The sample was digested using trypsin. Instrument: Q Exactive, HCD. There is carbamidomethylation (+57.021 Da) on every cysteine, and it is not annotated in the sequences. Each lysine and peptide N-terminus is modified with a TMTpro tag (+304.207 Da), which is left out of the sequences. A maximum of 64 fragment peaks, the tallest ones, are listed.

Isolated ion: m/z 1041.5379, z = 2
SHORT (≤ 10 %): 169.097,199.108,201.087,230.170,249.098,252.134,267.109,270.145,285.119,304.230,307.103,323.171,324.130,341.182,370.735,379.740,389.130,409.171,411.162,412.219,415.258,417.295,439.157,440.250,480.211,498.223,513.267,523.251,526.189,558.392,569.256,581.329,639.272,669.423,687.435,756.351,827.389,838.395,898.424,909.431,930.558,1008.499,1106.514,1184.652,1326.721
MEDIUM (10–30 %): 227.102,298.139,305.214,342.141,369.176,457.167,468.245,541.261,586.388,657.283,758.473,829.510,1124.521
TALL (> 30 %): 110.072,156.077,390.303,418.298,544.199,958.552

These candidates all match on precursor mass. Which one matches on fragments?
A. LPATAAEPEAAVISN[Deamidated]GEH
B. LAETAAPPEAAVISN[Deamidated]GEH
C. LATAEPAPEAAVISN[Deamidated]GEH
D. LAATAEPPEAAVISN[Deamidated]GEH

A
b and y ions matched: 18 for A, 14 for B, 14 for C and 14 for D.

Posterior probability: 99%
Assignments: 110.072 -> imm(H) | 156.077 -> y1 | 169.097 -> int. PA | 199.108 -> int. EP-CO | 201.087 -> int. AE | 227.102 -> int. EP | 252.134 -> int. PAT-H2O | 267.109 -> y2-H2O | 270.145 -> int. PAT | 285.119 -> y2 | 298.139 -> int. AEP | 305.214 -> cleaved tag | 324.130 -> y3-H2O | 341.182 -> int. PATA | 342.141 -> y3 | 369.176 -> int. AAEP | 389.130 -> int. SN[Deamidated]GE | 390.303 -> a1 | 412.219 -> int. PATAA | 418.298 -> b1 | 439.157 -> y4-H2O | 457.167 -> y4 | 468.245 -> int. PEAAV | 526.189 -> y5-H2O | 541.261 -> int. PATAAE | 544.199 -> y5 | 558.392 -> a3 | 581.329 -> int. PEAAVI | 586.388 -> b3 | 639.272 -> y6-H2O | 657.283 -> y6 | 669.423 -> b4-H2O | 687.435 -> b4 | 756.351 -> y7 | 758.473 -> b5 | 827.389 -> y8 | 829.510 -> b6 | 898.424 -> y9 | 930.558 -> a7 | 958.552 -> b7 | 1106.514 -> y11-H2O | 1124.521 -> y11 | 1184.652 -> b9 | 1326.721 -> b11